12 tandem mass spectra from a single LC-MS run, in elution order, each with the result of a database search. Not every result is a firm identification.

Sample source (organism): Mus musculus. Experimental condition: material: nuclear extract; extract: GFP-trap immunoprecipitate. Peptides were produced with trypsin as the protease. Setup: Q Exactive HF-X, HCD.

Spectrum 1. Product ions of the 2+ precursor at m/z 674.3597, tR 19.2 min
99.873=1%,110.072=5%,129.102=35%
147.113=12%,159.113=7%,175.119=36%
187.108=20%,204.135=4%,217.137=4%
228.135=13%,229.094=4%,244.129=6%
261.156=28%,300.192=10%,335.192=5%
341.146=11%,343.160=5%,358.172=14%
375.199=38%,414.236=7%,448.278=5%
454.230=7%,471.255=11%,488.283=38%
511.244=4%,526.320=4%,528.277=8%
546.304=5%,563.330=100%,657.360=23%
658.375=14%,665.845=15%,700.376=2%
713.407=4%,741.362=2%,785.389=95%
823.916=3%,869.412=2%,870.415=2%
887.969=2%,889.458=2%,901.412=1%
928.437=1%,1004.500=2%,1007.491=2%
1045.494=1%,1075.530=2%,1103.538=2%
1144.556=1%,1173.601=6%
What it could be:
* ALRNNTDPYKR	0.90
Peak labels:
175.12  y1
229.09  internal NN
546.30  y4-NH3
563.33  y4
665.85  precursor-NH3^2
785.39  b7
1007.49  y8
1173.60  b10

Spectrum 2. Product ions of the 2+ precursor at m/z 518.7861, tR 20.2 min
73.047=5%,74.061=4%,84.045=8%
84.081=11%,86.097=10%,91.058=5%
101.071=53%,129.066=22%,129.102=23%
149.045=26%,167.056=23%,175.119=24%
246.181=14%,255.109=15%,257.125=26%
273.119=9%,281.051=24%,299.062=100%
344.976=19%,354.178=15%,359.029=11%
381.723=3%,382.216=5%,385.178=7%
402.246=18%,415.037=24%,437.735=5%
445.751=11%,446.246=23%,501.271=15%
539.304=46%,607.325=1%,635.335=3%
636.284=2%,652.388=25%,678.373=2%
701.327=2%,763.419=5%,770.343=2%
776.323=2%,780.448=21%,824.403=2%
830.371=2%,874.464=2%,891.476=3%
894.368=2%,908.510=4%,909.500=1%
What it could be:
* GAQQIHNIR	0.99
Peak labels:
84.05  immonium Q-NH3
86.10  immonium L/I
101.07  a2
129.07  b2
175.12  y1
257.13  b3
382.22  y6-NH3^2
402.25  y3
446.25  y7-NH3^2
539.30  y4
652.39  y5
763.42  y6-NH3
780.45  y6
891.48  y7-NH3
908.51  y7

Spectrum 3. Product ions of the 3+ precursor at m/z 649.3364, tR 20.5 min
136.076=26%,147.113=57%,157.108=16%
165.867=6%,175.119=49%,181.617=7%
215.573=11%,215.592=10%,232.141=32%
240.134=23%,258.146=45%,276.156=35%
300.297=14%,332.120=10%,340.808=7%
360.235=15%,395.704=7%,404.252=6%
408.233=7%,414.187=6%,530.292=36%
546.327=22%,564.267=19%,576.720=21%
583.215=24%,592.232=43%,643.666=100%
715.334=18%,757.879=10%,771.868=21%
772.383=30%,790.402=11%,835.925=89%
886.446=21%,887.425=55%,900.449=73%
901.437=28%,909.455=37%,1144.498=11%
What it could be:
* RPGSVSSTDQERELKEK	0.90
Peak labels:
147.11  y1
258.15  y2-H2O
276.16  y2
404.25  y3
530.29  y8^2
643.67  precursor-NH3^3
715.33  b13^2
771.87  b14^2
772.38  b8
835.93  b15^2
886.45  y16-H2O^2
887.43  b9
900.45  b16^2

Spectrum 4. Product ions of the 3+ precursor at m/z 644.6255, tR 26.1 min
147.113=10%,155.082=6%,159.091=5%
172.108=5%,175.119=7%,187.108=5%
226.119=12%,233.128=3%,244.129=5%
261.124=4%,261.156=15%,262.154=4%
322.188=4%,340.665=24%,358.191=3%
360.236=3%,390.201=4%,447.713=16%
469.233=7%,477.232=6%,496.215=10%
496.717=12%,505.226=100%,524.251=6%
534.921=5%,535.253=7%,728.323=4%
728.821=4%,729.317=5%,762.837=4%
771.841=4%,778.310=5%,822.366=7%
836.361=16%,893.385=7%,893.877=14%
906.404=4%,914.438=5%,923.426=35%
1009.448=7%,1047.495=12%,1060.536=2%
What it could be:
* DVDHRRDDPYWSENK	0.90
Peak labels:
147.11  y1
159.09  immonium W
187.11  a2
233.13  internal PY-CO
244.13  y2-NH3
261.12  internal PY
261.16  y2
390.20  y3
447.71  b7^2
477.23  y4
496.72  b8-NH3^2
505.23  b8^2
534.92  y12^3
535.25  y12^3+i
728.32  b11^2
728.82  b11^2+i
729.32  b11^2+2i
762.84  b12-H2O^2
771.84  b12^2
836.36  b13^2
893.39  b14^2
906.40  y7-NH3
923.43  y7
1009.45  b8

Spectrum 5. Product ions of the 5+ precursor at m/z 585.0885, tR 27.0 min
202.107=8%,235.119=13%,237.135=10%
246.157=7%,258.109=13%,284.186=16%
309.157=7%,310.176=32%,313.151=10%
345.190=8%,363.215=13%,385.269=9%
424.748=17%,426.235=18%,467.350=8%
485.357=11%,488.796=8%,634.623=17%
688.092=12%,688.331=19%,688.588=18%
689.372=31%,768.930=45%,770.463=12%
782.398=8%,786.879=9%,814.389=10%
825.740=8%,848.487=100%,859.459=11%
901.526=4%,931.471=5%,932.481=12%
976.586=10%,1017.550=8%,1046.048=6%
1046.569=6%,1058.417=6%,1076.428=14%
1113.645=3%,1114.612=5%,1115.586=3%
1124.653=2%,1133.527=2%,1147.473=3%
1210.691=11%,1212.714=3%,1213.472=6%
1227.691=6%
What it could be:
* TASSTMDHSTTQHPTQPHKPSQLIYK	0.90
Peak labels:
310.18  y2
313.15  internal PSQ
363.22  internal PHK
424.75  y7^2
426.24  internal PSQL
488.80  y8^2
689.37  internal PTQPHK
768.93  y13^2
848.49  y7
976.59  y8
1046.05  y18^2
1113.65  y9
1210.69  y10

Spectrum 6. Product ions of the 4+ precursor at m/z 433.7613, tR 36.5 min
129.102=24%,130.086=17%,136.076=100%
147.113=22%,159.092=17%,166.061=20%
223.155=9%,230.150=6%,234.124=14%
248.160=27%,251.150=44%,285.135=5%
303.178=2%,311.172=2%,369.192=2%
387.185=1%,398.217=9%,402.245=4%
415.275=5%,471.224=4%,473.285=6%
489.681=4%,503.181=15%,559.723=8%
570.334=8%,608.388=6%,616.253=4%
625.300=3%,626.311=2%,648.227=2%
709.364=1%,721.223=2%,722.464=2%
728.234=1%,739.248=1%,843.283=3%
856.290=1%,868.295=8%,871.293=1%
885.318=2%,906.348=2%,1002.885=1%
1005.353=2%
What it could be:
* QRPLLPKETVPAVQR	0.90
Peak labels:
303.18  y2
402.25  y3
473.29  y4
570.33  y5
608.39  b5

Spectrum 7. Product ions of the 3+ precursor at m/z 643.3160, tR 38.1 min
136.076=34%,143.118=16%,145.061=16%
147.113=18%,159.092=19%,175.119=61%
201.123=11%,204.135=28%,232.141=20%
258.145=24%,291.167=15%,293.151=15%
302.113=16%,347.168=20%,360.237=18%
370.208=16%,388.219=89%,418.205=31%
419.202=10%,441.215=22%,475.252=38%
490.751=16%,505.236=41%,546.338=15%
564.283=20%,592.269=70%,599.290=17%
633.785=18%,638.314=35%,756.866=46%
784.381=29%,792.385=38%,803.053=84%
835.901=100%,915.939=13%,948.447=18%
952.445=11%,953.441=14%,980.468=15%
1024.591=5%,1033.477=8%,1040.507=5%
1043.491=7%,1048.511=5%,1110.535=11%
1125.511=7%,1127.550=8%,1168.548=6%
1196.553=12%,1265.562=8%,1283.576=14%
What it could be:
* SGLSAGHRDVFYYSPSGK	0.99
Peak labels:
136.08  immonium Y
145.06  b2
147.11  y1
201.12  internal LS
204.14  y2
258.15  b3
291.17  y3
370.21  y4-H2O
388.22  y4
441.22  b9^2
475.25  y5
490.75  b10^2
564.28  b11^2
638.31  y6
756.87  y13^2
792.39  y14^2
835.90  y15^2
948.45  y8
1110.54  b11-NH3
1127.55  b11

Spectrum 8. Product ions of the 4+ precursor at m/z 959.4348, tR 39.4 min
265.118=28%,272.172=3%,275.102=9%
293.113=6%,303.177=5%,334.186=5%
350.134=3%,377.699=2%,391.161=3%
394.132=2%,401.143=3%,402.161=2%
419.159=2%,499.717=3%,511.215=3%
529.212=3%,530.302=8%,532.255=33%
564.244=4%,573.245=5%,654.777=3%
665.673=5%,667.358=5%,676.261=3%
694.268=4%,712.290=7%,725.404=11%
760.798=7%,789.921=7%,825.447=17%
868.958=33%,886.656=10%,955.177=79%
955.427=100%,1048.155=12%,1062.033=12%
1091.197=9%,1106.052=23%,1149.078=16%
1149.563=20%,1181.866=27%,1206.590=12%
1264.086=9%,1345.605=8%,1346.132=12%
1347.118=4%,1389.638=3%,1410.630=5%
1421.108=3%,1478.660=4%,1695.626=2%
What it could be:
* EYGSQEGKHEYDDSSEEQSAEIRGQLQSHGVQAR	0.90
Peak labels:
265.12  a2
275.10  b2-H2O
293.11  b2
334.19  y6^2
350.13  b3
377.70  y7^2
402.16  internal GSQE
419.16  b4-H2O
499.72  b9-H2O^2
530.30  y5
564.24  b10-H2O^2
573.25  b10^2
654.78  b11^2
667.36  y6
676.26  b6-H2O
694.27  b6
712.29  b12^2
725.40  y13^2
760.80  b13-H2O^2
789.92  y14^2
825.45  y15^2
868.96  y16^2
955.18  precursor-NH3^4
955.43  precursor-NH3^4+i
1062.03  y19^2
1149.08  y21^2
1206.59  y22^2
1264.09  y23^2
1345.61  y24^2
1478.66  y26^2
1695.63  b15-NH3

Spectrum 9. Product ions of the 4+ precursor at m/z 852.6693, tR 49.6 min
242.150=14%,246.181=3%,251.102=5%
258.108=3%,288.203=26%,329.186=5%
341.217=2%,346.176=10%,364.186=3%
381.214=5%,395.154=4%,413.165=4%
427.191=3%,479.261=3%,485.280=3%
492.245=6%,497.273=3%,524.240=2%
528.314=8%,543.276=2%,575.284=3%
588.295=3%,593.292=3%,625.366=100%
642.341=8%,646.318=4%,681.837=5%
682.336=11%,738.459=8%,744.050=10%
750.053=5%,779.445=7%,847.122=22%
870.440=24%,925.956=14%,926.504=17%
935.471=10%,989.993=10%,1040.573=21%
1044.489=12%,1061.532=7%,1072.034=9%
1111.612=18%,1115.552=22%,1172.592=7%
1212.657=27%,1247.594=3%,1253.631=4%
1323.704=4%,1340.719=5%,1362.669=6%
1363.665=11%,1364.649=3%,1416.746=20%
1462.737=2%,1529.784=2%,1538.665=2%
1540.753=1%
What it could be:
* QEATLSGSQYISFQQGPSMALHSGLHHRPDK	0.60
Peak labels:
258.11  b2
413.17  b4-NH3
543.28  b5
744.05  y20^3
870.44  y16^2
925.96  y17-NH3^2
989.99  y18-NH3^2
1072.03  y19^2
1115.55  y20^2
1247.59  b12-H2O
1253.63  y22^2
1540.75  b14
Another precursor seems to contribute: YSLQTANTSLPPGQVK, charge 2, m/z 852.45; its peaks: y2 246.18, b2 251.10, b3 364.19, b4 492.25, y5 528.31, b5 593.29, y6 625.37, y10 1040.57, y11 1111.61, y12 1212.66, y13 1340.72

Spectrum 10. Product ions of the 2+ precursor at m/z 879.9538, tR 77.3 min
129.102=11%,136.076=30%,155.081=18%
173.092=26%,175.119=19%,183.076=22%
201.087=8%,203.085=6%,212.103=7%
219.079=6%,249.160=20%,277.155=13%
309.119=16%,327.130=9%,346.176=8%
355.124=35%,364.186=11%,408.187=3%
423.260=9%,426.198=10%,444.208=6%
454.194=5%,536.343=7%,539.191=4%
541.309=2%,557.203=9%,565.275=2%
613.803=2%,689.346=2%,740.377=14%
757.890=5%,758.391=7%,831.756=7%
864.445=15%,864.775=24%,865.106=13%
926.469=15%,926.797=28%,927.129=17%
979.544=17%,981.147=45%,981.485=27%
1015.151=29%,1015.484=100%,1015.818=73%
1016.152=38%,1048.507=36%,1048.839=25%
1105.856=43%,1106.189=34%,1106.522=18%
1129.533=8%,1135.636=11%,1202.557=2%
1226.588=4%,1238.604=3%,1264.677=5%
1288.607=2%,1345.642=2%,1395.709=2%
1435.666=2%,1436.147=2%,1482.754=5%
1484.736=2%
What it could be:
* LYSMEGVGTDAVIYLK	0.90
Peak labels:
129.10  y1-H2O
136.08  immonium Y
249.16  a2
277.16  b2
346.18  b3-H2O
364.19  b3
423.26  y3
536.34  y4
979.54  y9
1135.64  y11
1264.68  y12
1395.71  y13
1482.75  y14

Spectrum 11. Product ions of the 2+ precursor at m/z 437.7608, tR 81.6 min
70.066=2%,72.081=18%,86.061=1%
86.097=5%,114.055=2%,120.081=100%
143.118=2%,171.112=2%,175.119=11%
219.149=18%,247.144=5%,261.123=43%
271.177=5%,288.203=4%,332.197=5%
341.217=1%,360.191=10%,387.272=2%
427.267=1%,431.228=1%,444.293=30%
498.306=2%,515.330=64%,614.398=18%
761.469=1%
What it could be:
* (ac)-AFVAGVIR	0.99
Peak labels:
72.08  immonium V
86.06  a1
86.10  immonium L/I
114.06  b1
120.08  immonium F
143.12  internal VA-CO
171.11  internal VA
175.12  y1
219.15  internal FV-CO
247.14  internal FV
261.12  b2
271.18  y2-NH3
288.20  y2
332.20  a3
341.22  internal AGVI
360.19  b3
387.27  y3
427.27  y4-NH3
431.23  b4
444.29  y4
498.31  y5-NH3
515.33  y5
614.40  y6
761.47  y7

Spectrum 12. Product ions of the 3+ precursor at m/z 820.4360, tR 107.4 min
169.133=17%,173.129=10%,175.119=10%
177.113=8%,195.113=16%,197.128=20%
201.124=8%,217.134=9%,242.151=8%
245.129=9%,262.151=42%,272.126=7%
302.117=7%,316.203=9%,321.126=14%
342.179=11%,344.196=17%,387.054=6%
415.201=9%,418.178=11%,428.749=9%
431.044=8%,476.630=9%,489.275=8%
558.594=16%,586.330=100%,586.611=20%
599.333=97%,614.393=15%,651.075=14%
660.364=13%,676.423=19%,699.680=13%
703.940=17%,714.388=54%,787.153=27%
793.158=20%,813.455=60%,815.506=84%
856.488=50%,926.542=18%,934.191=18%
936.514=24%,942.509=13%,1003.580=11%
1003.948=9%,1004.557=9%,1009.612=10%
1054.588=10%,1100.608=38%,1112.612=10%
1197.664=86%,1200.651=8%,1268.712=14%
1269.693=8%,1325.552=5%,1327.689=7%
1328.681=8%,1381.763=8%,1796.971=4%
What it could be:
* (ac)-MFPVFPCTLLAPPFPVLGLDSR	0.90
Peak labels:
175.12  y1
245.13  y2-NH3
262.15  y2
302.12  internal PCT
321.13  b2
342.18  internal PPF
344.20  internal FPV
415.20  internal PCTL
418.18  b3
428.75  y8^2
599.33  y11^2
660.36  y6
856.49  y8
1100.61  y10
1197.66  y11
1268.71  y12
1381.76  y13